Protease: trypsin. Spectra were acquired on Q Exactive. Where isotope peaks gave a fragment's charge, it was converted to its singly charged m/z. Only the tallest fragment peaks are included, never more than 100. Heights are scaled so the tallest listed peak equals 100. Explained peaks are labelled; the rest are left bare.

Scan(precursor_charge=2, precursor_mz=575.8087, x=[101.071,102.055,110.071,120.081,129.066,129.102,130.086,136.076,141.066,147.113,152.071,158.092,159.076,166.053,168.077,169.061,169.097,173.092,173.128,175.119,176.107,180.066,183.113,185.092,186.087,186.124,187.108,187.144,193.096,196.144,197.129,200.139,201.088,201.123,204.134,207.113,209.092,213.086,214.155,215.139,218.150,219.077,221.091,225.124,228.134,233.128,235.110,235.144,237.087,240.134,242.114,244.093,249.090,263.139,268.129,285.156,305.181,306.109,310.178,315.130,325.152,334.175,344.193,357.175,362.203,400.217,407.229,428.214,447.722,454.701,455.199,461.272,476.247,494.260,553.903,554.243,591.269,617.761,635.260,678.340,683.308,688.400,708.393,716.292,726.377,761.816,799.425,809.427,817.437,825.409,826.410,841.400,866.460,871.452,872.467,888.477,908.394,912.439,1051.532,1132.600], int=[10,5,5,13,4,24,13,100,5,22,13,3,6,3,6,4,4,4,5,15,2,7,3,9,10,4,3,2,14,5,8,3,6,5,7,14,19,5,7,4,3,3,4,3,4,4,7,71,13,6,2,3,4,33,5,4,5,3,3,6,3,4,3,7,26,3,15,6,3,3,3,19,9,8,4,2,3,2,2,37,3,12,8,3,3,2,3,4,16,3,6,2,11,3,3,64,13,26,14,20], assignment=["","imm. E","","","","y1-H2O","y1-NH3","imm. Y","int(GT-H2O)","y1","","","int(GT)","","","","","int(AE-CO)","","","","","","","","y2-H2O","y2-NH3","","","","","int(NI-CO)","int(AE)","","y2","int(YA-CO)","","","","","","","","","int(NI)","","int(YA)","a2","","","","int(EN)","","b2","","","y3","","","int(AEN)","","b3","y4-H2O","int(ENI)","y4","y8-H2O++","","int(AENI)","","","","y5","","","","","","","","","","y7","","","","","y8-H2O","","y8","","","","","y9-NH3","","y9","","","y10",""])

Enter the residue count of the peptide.
Peptide length = 11 residues.

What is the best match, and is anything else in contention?
- VYAENIVGTGK, very strong

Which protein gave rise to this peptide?
Titin isoform X1 (ttn.1, A0AC58GHJ4), residues 16740 to 16750.

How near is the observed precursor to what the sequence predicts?
m/z (calc) = 575.8088; error = -0.1 ppm.

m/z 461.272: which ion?
m/z 461.272 is labelled y5, which refers to the last 5 residues (VGTGK), charge 1+.